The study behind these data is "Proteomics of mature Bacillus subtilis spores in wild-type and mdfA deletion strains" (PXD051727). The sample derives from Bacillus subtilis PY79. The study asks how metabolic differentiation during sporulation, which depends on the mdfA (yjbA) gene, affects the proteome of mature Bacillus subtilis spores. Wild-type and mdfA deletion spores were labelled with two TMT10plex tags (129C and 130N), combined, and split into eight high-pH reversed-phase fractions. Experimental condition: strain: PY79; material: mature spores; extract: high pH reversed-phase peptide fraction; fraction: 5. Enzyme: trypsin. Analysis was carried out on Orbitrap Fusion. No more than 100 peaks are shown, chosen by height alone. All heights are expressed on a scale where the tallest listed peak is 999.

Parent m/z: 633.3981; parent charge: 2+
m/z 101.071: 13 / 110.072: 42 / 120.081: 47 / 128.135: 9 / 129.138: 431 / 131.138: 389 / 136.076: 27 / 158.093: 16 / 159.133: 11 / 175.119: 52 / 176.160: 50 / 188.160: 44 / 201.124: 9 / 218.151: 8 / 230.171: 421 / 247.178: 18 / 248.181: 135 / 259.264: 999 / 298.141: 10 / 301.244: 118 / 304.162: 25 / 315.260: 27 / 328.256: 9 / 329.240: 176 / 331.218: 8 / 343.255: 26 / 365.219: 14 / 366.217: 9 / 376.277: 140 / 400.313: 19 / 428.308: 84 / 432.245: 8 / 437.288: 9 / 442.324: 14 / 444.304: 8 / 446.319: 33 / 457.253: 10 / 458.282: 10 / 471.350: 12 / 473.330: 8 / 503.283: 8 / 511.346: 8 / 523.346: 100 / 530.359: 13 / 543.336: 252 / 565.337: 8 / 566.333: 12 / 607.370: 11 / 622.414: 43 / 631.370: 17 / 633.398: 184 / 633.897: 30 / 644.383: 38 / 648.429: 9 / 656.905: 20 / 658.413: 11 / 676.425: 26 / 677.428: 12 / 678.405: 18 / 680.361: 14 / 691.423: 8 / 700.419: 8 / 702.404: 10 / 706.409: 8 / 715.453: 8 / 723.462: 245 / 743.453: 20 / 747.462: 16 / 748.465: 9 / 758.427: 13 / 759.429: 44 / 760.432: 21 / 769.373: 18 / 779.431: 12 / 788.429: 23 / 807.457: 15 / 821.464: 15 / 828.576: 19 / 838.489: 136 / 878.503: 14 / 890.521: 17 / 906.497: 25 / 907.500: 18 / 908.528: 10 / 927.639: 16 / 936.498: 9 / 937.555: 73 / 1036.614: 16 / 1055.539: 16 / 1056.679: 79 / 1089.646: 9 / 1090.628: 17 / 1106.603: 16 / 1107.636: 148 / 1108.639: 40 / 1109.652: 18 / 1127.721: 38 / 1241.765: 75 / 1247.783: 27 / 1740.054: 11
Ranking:
- (+229.16)-VVN(+0.98)TVFK(+229.16) (prob. 0.99)
Modifications: a TMT 6/10/11-plex tag on the N-terminus, deamidation on N3 and a TMT 6/10/11-plex tag on K7; Calculated monoisotopic mass: 1264.7797 Da; Mass error: +1.6 ppm; Explained intensity: 53%; Bonds covered: 6 of 6; Species: Bacillus subtilis; Neutral mass: 1264.782 Da; Order taken from the database: none
Annotation: 376.28: y(1) +K(+229.16) | 523.35: y(2) +F | 622.41: y(3) +V | 723.46: y(4) +T | 838.49: y(5) +N(+0.98) | 937.56: y(6) +V | 329.24: b(1) +(+229.16)-V | 428.31: b(2) +V | 543.34: b(3) +N(+0.98) | 644.38: b(4) +T | 743.45: b(5) +V | 890.52: b(6) +F | 821.46: y(5)-NH3 | 301.24: a(1) | 400.31: a(2) | 715.45: a(5) | 633.40: precursor 2+ | 120.08: immonium F | 230.17: whole tag | 128.14: reporter | 129.14: reporter | 131.14: reporter | 633.90: precursor 2+ isotope